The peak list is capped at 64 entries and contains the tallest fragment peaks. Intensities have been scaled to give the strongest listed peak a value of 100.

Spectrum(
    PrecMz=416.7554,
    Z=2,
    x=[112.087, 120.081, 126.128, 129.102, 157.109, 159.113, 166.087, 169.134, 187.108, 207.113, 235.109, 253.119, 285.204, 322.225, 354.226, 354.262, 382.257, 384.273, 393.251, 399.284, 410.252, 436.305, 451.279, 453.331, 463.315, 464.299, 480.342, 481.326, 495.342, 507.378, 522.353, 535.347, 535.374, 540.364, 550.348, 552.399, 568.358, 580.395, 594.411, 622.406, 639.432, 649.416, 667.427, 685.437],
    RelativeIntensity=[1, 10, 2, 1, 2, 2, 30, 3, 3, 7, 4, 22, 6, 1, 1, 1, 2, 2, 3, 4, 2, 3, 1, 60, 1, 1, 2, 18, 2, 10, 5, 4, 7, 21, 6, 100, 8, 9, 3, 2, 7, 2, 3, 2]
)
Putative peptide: RKPVVSF
Posterior probability: 99%
Competing matches: nothing close
Mods: none | Molecular formula: C39H65N11O9 | Calculated monoisotopic mass: 831.4967 Da | Precursor error: -0.5 ppm | Bonds covered: 5 of 6 | Measured neutral mass: 831.496 Da
Labelled peaks: 552.399 [a5]; 453.331 [a4]; 166.087 [y1]; 253.119 [y2]; 481.326 [b4]; 120.081 [imm(F)]; 580.395 [b5]; 639.432 [a6]; 285.204 [b2]; 235.109 [y2-H2O]; 667.427 [b6]; 649.416 [b6-H2O]; 382.257 [b3]; 463.315 [b4-H2O]; 112.087 [imm(R-NH3)]; 354.262 [a3]; 464.299 [b4-NH3]

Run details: The sample is from Caenorhabditis elegans. Sample conditions: strain: syp-4::ha(ie29); gfp::cosa-1(meIs8); genotype: HA-tagged SYP-4, GFP-tagged COSA-1; material: meiotic nuclei from germline; time: young adult (48 hours after L1); medium: peptone-enriched nematode growth medium with E. coli OP50; treatment: bait: anti-HA antibody (SYP-4::HA); extract: anti-HA immunoprecipitation, in-gel digestion. Enzymatic digestion was performed using chymotrypsin.